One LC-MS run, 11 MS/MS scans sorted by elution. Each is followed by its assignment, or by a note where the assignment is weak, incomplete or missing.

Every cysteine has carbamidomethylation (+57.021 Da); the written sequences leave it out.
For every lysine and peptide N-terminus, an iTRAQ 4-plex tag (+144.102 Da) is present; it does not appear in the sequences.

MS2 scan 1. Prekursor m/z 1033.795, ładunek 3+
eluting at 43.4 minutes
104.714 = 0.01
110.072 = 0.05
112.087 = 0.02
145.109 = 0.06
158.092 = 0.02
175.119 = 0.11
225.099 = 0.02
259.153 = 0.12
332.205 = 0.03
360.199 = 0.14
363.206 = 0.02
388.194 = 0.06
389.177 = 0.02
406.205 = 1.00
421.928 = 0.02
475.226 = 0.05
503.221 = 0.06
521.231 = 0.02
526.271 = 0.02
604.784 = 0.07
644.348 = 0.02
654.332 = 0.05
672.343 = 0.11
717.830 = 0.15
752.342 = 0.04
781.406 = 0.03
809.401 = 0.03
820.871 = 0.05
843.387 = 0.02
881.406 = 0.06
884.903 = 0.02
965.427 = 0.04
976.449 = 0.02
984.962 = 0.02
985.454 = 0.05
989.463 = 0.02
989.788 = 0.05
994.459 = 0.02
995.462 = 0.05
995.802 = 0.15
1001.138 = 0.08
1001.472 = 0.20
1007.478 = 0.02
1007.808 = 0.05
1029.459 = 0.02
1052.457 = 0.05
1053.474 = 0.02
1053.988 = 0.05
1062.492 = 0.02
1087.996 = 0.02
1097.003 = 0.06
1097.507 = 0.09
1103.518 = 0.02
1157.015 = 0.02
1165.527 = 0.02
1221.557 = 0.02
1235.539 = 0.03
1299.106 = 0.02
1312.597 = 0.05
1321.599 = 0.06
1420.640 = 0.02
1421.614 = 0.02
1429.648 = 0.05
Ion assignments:
406.205,y4
1001.472,p-H3PO4³⁺ M+1
717.830,y15²⁺
360.199,b2
259.153,b1
672.343,b5
175.119,y1
1097.507,y22-H3PO4²⁺ M+1
1001.138,p-H3PO4³⁺
604.784,y13²⁺
388.194,y4-H2O
1097.003,y22-H3PO4²⁺
1321.599,y26-H3PO4²⁺
145.109,cleaved tag
503.221,y5-H2O
820.871,y17-H2O²⁺
1053.988,y21-NH3²⁺
654.332,b5-H2O
985.454,y20-NH3²⁺
1052.457,y12
110.072,immonium H
752.342,y16-H2O²⁺
965.427,y11
781.406,a6
809.401,b6
332.205,a2
112.087,immonium R-NH3
1062.492,y21²⁺
884.903,y18-H2O²⁺
521.231,y5
389.177,y4-NH3
984.962,y20-H2O²⁺
158.092,y1-NH3
1165.527,y23-H3PO4²⁺
644.348,a5
526.271,b4-H2O
225.099,int. HS
Matches:
1. NTPSQHS[Phospho]HSIQHSPERSGSGSVGN[Deamidated]GSSR	90%
Stretches of unproven order: P3-Q5, H8-S13, P14-E15, G18-G23, G25-S27

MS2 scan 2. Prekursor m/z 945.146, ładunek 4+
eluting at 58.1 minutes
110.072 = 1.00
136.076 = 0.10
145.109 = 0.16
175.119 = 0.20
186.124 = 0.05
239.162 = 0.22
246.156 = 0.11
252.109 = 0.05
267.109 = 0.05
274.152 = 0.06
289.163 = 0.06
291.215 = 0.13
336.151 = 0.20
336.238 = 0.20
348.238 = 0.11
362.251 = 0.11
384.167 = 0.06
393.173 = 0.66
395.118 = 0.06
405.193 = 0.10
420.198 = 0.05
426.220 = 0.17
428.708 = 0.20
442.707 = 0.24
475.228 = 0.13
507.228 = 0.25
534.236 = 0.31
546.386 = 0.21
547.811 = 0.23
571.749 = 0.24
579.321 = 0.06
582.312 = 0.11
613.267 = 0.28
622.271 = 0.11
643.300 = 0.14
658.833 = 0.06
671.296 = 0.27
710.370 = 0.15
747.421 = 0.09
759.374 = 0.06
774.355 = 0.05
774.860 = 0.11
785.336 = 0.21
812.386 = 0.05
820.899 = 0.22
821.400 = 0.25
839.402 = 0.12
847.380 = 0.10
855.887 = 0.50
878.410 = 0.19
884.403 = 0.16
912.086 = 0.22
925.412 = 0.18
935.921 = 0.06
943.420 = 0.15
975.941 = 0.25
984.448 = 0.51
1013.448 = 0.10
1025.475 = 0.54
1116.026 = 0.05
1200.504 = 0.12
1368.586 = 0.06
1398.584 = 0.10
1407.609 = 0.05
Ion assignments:
110.072,immonium H
393.173,b5²⁺
1025.475,y9
984.448,y16²⁺
534.236,b3
613.267,b9-H2O²⁺
671.296,b4
821.400,y7-H2O
975.941,y16-NH3²⁺
507.228,b7²⁺
571.749,b8²⁺
442.707,b6²⁺
820.899,y13²⁺
785.336,b5
175.119,y1
336.151,b4²⁺
878.410,y14²⁺
426.220,y3
884.403,b6
145.109,cleaved tag
710.370,y6
643.300,a4
246.156,a1
582.312,y5
622.271,b9²⁺
1013.448,b7
136.076,immonium Y
405.193,b2
935.921,y15²⁺
384.167,b5-H2O²⁺
1368.586,y12
274.152,b1
289.163,y2
252.109,int. HN
267.109,int. EH
812.386,y13-NH3²⁺
Matches:
1. EMEHNVEETY[Phospho]GEHPDDKNNDGEEQGVHNR picked at isotope +1	70%
2. EMEHNVEET[Phospho]YGEHPDDKNNDGEEQGVHNR picked at isotope +1	30%

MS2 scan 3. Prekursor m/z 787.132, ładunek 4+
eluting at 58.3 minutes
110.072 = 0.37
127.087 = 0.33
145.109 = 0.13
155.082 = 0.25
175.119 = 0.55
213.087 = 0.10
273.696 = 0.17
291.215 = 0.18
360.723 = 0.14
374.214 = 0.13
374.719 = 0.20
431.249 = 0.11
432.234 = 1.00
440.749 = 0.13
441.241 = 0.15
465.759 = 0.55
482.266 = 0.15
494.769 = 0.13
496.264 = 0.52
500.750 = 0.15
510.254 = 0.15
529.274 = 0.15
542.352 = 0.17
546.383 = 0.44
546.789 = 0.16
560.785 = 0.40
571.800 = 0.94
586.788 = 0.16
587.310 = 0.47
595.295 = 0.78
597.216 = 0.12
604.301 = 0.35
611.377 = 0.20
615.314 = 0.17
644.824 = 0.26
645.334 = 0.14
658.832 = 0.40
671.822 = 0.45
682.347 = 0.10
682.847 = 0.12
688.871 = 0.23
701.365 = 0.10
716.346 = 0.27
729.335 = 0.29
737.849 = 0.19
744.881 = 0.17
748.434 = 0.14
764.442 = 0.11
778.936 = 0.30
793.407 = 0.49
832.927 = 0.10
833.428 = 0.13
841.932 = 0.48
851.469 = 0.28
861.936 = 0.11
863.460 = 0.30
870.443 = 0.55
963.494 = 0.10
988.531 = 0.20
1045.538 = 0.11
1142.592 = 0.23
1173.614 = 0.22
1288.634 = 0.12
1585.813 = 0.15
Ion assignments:
432.234,b6-H3PO4²⁺
870.443,y15²⁺
175.119,y1
496.264,b7-H3PO4²⁺
793.407,y13²⁺
841.932,y14²⁺
587.310,y9²⁺
560.785,b8-H3PO4²⁺
110.072,immonium H
604.301,b9-H3PO4²⁺
127.087,int. GP-CO
863.460,b6-H3PO4
851.469,y6
644.824,y10²⁺
155.082,int. GP
1173.614,y9
611.377,b4-H3PO4
374.719,b5-H3PO4²⁺
988.531,y7
744.881,y12²⁺
542.352,b3
1585.813,y13
529.274,y13³⁺
510.254,int. PPSLD
748.434,b5-H3PO4
374.214,y5-NH3²⁺
833.428,y14-H2O²⁺ M+1
145.109,cleaved tag
494.769,y7²⁺
682.847,b11-H3PO4²⁺ M+1
1288.634,y10
764.442,y5
861.936,y15-NH3²⁺
832.927,y14-H2O²⁺
701.365,y11²⁺
682.347,b11-H3PO4²⁺
963.494,y17²⁺
Matches:
1. RQLS[Phospho]HDQESVGPPSLDGQHSSKTER picked at isotope +2	99%
Stretches of unproven order: R1-L3, S4-E8, S9-V10, G17-Q18, S21-E24

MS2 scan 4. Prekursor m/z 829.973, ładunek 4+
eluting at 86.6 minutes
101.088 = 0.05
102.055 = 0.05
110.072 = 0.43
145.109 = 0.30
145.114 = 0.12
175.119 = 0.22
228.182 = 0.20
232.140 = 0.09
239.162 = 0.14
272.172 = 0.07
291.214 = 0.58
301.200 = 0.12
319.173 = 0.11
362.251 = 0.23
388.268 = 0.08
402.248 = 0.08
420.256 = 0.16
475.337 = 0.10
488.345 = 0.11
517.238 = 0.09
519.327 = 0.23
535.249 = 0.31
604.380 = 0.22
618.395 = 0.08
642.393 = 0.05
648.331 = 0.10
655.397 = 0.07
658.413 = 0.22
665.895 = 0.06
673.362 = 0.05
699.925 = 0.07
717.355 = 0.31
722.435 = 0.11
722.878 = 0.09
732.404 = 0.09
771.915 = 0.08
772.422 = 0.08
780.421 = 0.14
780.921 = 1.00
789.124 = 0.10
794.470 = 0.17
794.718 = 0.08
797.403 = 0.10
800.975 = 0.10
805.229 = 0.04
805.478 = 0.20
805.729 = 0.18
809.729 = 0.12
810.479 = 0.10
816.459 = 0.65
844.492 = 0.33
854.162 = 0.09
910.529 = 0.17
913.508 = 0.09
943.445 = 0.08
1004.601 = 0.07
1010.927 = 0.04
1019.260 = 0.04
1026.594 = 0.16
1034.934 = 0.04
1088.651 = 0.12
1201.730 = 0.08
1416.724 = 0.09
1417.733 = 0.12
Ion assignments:
816.459,y6
291.214,y1
110.072,immonium H
145.109,cleaved tag
362.251,y2
658.413,b4-H3PO4
604.380,y4
805.478,p-H3PO4⁴⁺ M+1
805.729,p-H3PO4⁴⁺ M+2
910.529,y14²⁺
1088.651,y7
488.345,b2
722.435,y10²⁺
475.337,y3
854.162,y20³⁺
1201.730,y8
699.925,b10-H3PO4²⁺
665.895,y9²⁺
102.055,immonium E
805.229,p-H3PO4⁴⁺
Matches:
1. AKTS[Phospho]PVKSNAPAAHLEIKPDELAK picked at isotope +1	75%
2. AKTSPVKS[Phospho]NAPAAHLEIKPDELAK picked at isotope +1	10%
3. AKT[Phospho]SPVKSNAPAAHLEIKPDELAK picked at isotope +1	10%

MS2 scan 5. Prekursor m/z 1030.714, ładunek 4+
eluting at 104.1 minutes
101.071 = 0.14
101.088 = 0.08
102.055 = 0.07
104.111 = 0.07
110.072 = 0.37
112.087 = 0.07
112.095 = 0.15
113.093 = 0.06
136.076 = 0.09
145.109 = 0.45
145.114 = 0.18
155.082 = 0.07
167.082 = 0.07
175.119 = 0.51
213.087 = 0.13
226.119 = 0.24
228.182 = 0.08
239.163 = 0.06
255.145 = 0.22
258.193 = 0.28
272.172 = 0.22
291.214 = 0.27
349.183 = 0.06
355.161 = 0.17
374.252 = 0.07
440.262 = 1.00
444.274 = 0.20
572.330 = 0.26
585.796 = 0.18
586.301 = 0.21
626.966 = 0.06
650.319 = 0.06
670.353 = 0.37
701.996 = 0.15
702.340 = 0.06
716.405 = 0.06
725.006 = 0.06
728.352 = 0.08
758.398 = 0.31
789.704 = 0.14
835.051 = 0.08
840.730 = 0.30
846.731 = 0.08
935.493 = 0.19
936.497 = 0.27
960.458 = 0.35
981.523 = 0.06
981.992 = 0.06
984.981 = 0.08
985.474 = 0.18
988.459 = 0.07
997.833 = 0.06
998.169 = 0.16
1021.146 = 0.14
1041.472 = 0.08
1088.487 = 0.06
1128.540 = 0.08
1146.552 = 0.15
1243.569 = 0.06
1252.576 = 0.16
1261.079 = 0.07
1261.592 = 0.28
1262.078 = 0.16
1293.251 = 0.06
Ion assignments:
440.262,y4
175.119,y1
145.109,cleaved tag
670.353,y6
960.458,b7
758.398,b5
258.193,b1
572.330,b3
226.119,int. PQ
255.145,y2-NH3
272.172,y2
586.301,y10²⁺ M+1
444.274,b2
585.796,y10²⁺
355.161,int. PQE
1146.552,b9
101.071,immonium Q
136.076,immonium Y
1128.540,b9-H2O
155.082,int. PG
112.087,immonium R-NH3
102.055,immonium E
650.319,y11²⁺
Matches:
1. LWQGESDVSPQEPGPPS[Phospho]PEYREEEQRTDTEPAPR picked at isotope +2	50%
2. LWQGESDVSPQEPGPPSPEY[Phospho]REEEQRTDTEPAPR picked at isotope +2	15%
3. LWQGESDVSPQ[Deamidated]EPGPPS[Phospho]PEYREEEQRTDTEPAPR picked at isotope +1	15%
4. LWQGESDVS[Phospho]PQEPGPPSPEYREEEQRTDTEPAPR picked at isotope +2	5%
5. other	15%

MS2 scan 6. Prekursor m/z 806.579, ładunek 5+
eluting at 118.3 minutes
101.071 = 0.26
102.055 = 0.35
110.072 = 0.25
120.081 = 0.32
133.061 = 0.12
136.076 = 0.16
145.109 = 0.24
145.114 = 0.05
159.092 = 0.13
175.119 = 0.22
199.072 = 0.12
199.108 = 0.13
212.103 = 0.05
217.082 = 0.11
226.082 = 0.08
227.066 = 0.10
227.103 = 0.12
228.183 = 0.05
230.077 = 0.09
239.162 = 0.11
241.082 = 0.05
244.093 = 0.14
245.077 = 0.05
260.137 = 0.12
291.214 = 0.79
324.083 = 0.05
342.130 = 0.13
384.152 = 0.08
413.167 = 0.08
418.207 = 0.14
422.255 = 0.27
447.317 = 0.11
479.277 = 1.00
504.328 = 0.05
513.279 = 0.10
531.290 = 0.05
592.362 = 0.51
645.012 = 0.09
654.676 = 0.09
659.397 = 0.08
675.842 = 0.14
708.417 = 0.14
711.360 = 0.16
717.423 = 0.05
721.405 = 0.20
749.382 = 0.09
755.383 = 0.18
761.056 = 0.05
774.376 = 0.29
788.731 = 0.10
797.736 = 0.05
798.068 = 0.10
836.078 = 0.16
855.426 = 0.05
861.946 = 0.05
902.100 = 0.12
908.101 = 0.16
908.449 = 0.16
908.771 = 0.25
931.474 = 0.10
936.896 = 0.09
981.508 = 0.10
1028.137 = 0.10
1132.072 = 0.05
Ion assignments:
479.277,y3
291.214,y1
592.362,y4
102.055,immonium E
120.081,immonium F
774.376,b6
422.255,y2
101.071,immonium Q
145.109,cleaved tag
721.405,y5
418.207,b3
244.093,int. QD
159.092,immonium W
260.137,b1
199.072,int. DT-H2O
217.082,int. DT
227.066,int. DE-H2O
513.279,b4-H2O
931.474,b14-H3PO4²⁺
230.077,int. ND
1132.072,b18-H3PO4²⁺
531.290,b4
245.077,int. DE
Matches:
1. DASLQDWEFGKRAS[Phospho]VSTNQDTDENDQELGMK picked at isotope +2	65%
2. DASLQDWEFGKRASVS[Phospho]TNQDTDENDQELGMK picked at isotope +2	10%
3. DASLQDWEFGKRAS[Phospho]VSTNQDTDEN[Deamidated]DQELGMK picked at isotope +1	5%
4. other	20%

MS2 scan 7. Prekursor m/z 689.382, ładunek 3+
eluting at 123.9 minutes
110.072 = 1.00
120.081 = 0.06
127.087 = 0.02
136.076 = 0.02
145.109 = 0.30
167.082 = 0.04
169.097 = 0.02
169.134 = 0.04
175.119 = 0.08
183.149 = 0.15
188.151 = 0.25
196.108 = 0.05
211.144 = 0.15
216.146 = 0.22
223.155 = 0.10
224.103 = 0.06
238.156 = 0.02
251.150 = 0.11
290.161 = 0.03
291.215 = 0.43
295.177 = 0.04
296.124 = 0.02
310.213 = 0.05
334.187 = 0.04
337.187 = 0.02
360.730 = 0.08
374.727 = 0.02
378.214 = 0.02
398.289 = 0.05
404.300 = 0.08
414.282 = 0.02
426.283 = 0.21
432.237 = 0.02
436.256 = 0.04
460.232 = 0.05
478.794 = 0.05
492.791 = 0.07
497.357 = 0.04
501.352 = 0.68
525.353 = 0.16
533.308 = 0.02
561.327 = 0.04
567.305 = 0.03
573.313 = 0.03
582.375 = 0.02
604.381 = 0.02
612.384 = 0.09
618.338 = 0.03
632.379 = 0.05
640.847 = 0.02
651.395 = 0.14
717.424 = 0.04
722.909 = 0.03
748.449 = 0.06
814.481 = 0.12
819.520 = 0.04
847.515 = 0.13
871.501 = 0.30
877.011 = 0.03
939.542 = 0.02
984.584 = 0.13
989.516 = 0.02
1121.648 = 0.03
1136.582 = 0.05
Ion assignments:
110.072,immonium H
501.352,y3
291.215,y1
145.109,cleaved tag
188.151,a1
216.146,b1
426.283,b3
525.353,b4
183.149,int. PL-CO
211.144,int. PL
651.395,b6-H3PO4
847.515,b8-H3PO4
984.584,b9-H3PO4
251.150,int. HL
223.155,int. HL-CO
612.384,y4-NH3
404.300,y2
492.791,b9-H3PO4²⁺
748.449,b7-H3PO4
398.289,a3
310.213,int. PLV
497.357,a4
334.187,int. PVH
582.375,b5
Matches:
1. APLVGS[Phospho]PVHLGPSQPLK picked at isotope +1	75%
2. other	25%

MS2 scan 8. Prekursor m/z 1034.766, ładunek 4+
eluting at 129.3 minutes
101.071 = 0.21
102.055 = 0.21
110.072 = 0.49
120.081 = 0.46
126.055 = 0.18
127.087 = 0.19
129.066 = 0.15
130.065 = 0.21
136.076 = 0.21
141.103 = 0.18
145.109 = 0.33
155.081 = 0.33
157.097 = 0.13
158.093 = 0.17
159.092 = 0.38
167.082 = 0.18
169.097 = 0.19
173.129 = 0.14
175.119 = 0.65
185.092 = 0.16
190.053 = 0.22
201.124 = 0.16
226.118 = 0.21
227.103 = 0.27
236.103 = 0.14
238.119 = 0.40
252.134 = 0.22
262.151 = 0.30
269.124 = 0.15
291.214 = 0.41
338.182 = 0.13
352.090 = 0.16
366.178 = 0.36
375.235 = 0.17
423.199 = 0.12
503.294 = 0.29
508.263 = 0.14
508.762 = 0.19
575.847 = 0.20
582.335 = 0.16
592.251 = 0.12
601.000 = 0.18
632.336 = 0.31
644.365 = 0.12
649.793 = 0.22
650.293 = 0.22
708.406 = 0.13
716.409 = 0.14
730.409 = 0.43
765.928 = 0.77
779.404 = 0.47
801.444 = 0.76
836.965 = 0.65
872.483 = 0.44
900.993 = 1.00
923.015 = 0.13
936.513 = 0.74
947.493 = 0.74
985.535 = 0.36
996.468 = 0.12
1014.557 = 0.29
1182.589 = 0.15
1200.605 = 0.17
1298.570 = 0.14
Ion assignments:
900.993,b15²⁺
765.928,b11²⁺
801.444,b12²⁺
947.493,y8
936.513,b16²⁺
836.965,b13²⁺
175.119,y1
779.404,y6
120.081,immonium F
872.483,b14²⁺
730.409,b10²⁺
159.092,immonium W
366.178,int. PPGN
145.109,cleaved tag
155.081,int. GP
632.336,y5
262.151,y2
1014.557,b18²⁺
503.294,y4
227.103,int. EP
252.134,int. GPP
650.293,y11²⁺ M+1
649.793,y11²⁺
102.055,immonium E
101.071,immonium Q
169.097,int. PA
508.762,y9-H3PO4²⁺
127.087,int. GP-CO
167.082,int. PS-H2O
141.103,int. PA-CO
601.000,b15³⁺
375.235,y3
1200.605,y11-H3PO4
158.093,y1-NH3
201.124,int. LS
185.092,int. PS
352.090,int. PSS[Phospho]
129.066,int. AG
269.124,int. PGN
173.129,int. LS-CO
1298.570,y11
157.097,int. VG
644.365,b8²⁺
Matches:
1. NTLRQEKETAAAAAGAVGPPGNWGAEPSS[Phospho]PAFEQLSR picked at isotope +2	90%
2. NTLRQEKETAAAAAGAVGPPGNWGAEPS[Phospho]SPAFEQLSR picked at isotope +2	5%
Stretches of unproven order: N1-E8, T9-A10, V17-G18, P19-E26, P27-S29, P30-A31

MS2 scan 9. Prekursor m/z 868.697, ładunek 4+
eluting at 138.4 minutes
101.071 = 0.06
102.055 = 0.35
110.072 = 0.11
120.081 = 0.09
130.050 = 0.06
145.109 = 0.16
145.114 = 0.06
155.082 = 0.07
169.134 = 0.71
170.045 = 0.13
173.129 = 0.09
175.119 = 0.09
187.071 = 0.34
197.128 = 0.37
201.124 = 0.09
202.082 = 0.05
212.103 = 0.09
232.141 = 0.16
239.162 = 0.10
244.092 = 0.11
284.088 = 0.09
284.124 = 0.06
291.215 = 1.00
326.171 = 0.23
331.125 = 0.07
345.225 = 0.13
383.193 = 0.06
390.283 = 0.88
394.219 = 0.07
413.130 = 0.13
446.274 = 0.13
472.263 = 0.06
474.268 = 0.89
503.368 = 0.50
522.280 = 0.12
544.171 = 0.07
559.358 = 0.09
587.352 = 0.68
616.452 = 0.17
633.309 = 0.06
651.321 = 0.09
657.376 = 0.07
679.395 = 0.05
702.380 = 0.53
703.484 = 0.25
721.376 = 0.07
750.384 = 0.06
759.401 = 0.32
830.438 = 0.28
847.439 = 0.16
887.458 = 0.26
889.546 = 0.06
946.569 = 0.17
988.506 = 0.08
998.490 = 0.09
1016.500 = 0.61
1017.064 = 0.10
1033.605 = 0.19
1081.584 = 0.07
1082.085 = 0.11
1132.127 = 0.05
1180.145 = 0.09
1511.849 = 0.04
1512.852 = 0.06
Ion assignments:
291.215,y1
474.268,b3
390.283,y2
169.134,int. PV-CO
587.352,b4
1016.500,b9
702.380,b5
503.368,y3
197.128,int. PV
102.055,immonium E
187.071,int. GE
759.401,b6
830.438,b7
887.458,b8
703.484,y5
326.171,int. EPV
1033.605,y9
616.452,y4
946.569,y8
232.141,b1
145.109,cleaved tag
345.225,b2
446.274,a3
1082.085,y22-H3PO4²⁺ M+1
244.092,int. N[Deamidated]GA
1017.064,y21-H3PO4²⁺
173.129,int. LS-CO
201.124,int. LS
559.358,a4
998.490,b9-H2O
212.103,int. GPG
988.506,a9
1081.584,y22-H3PO4²⁺
331.125,int. SGGE
155.082,int. PG
1512.852,y15 M+1
284.124,int. GEP
889.546,y7
383.193,int. GEPV
750.384,y30⁴⁺
202.082,int. SGG
679.395,y13²⁺
1511.849,y15
Matches:
1. SLELN[Deamidated]GAGEPVEGAPRAS[Phospho]PGPGGLSGGESLLVK	90%
Stretches of unproven order: P10-S18, P19-G20, P21-L24, G27-E28

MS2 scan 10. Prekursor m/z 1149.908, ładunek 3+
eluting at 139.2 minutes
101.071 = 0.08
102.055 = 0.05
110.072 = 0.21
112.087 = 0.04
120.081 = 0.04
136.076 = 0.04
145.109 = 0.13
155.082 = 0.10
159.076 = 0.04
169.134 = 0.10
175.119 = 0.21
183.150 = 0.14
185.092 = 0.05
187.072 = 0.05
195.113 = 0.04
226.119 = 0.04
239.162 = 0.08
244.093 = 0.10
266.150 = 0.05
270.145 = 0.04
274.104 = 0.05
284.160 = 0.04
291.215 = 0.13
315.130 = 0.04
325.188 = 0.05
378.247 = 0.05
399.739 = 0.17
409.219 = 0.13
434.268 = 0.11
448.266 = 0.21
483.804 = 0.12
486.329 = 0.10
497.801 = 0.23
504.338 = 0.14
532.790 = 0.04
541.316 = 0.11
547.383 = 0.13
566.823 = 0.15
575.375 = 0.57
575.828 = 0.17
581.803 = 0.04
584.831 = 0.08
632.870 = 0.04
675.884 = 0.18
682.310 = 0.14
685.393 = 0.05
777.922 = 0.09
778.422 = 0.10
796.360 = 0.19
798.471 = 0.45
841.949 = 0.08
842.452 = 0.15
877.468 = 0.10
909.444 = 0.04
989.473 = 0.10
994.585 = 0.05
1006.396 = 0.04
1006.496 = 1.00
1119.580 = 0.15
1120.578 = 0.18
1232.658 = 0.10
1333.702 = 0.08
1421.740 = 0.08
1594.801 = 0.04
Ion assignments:
1006.496,y9
575.375,b3
798.471,b6-H3PO4
497.801,b8-H3PO4²⁺
448.266,b7-H3PO4²⁺
175.119,y1
796.360,y7
1120.578,y10 M+1
399.739,b6-H3PO4²⁺
1119.580,y10
842.452,b15-H3PO4²⁺ M+1
504.338,b2
682.310,y6
409.219,y3
145.109,cleaved tag
547.383,a3
541.316,b9-H3PO4²⁺
1232.658,y11
989.473,y9-NH3
486.329,b2-H2O
244.093,int. DQ
778.422,b14-H3PO4²⁺ M+1
155.082,int. PG
877.468,b16-H3PO4²⁺
777.922,b14-H3PO4²⁺
1333.702,y12
841.949,b15-H3PO4²⁺
101.071,immonium Q
584.831,b10-H3PO4²⁺
266.150,int. PVS-H2O
102.055,immonium E
325.188,int. PLN
274.104,int. SAD
994.585,b8-H3PO4
187.072,int. AD
1594.801,y15
909.444,y8
315.130,int. ADQ
120.081,immonium F
226.119,int. APG
159.076,int. SA
284.160,int. PVS
112.087,immonium R-NH3
Matches:
1. SKAPGS[Phospho]PVSSLSADQASSSTLLPLNSGEFSR picked at isotope +2	99%
Stretches of unproven order: S1-K2, P4-A16, S26-E28, F29-S30

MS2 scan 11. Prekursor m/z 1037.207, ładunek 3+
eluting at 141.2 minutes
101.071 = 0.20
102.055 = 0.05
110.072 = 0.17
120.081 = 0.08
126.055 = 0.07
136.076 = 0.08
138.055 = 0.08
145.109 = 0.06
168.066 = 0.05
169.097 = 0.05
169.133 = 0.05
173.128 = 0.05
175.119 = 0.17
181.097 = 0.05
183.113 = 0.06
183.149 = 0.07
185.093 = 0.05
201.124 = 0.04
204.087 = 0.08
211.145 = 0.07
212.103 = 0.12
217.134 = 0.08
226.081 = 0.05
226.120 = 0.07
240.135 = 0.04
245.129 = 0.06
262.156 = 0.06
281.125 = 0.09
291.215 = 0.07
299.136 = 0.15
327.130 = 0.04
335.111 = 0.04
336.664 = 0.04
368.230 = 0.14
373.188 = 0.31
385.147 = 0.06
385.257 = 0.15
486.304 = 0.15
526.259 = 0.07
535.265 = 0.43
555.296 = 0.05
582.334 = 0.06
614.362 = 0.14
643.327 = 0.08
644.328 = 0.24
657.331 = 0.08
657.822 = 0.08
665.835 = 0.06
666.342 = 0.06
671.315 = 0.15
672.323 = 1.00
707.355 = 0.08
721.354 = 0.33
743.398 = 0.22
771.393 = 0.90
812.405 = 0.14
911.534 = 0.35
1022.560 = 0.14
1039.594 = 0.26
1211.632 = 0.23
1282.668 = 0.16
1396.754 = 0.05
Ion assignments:
672.323,b5
771.393,b6
535.265,b4
911.534,y8
721.354,b12²⁺
373.188,int. PFQ
1039.594,y9
644.328,a5
1211.632,y11
743.398,a6
101.071,immonium Q
175.119,y1
110.072,immonium H
1282.668,y12
486.304,y4
299.136,int. PNS
671.315,int. PNSPFQ
385.257,y3
812.405,b14-H2O²⁺
1022.560,y9-NH3
614.362,y5
368.230,y3-NH3
212.103,int. PN
281.125,int. PNS-H2O
217.134,int. PF-CO
120.081,immonium F
657.331,b11²⁺
526.259,b9-H2O²⁺
211.145,int. PL
226.120,int. QP
183.149,int. PL-CO
145.109,cleaved tag
245.129,int. PF
183.113,int. VT-H2O
185.093,int. SP
173.128,int. VT-CO
102.055,immonium E
336.664,b5²⁺
201.124,int. VT
Matches:
1. FGGEHVPNSPFQVTALAGDQPTVQTPLR picked at isotope +2	90%
Stretches of unproven order: F1-E4, P7-F11, V13-L16, G18-D19, P21-V23, P26-L27

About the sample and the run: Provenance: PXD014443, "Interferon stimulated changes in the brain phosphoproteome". The sample derives from Mus musculus. The sample: material: primary astrocytes; extract: singly phosphorylated peptides; fraction: 2. Digestion enzyme: trypsin. Run on Q Exactive.